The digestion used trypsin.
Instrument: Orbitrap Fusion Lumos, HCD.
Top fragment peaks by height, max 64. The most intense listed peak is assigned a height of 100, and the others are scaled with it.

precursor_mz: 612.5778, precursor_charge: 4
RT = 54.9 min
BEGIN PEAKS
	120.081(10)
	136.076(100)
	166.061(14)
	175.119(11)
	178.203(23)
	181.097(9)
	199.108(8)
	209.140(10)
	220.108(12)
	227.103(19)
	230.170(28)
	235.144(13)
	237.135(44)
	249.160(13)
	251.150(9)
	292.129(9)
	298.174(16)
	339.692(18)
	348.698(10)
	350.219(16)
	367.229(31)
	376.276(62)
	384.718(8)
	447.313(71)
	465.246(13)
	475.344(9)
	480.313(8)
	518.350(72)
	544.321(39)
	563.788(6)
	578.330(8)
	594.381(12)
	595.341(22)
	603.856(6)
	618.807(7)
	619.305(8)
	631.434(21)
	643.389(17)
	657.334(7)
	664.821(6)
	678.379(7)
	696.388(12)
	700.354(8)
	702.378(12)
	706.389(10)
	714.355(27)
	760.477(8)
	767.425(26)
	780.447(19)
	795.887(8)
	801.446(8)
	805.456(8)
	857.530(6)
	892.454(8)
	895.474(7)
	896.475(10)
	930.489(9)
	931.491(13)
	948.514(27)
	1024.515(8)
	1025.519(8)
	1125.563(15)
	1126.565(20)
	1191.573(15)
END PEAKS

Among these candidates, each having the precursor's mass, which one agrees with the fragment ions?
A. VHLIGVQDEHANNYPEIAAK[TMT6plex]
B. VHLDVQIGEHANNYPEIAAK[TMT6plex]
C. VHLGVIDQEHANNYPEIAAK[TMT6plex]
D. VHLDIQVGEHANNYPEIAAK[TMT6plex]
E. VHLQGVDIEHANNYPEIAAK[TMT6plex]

D, sequence VHLDIQVGEHANNYPEIAAK[TMT6plex]. b and y ion matches: 11 for A, 13 for B, 11 for C, 15 for D and 11 for E.

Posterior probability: 0.99
Identified fragments: 376.276: y1 +K[TMT6plex] | 447.313: y2 +A | 518.350: y3 +A | 631.434: y4 +I | 760.477: y5 +E | 857.530: y6 +P | 237.135: b2 +VH | 350.219: b3 +L | 465.246: b4 +D | 578.330: b5 +I | 706.389: b6 +Q | 805.456: b7 +V | 657.334: b12++ | 714.355: b13++ +N | 795.887: b14++ +Y | 209.140: a2 | 199.108: internal PE-CO | 227.103: internal PE | 251.150: internal HL | 136.076: Y immonium | 230.170: intact tag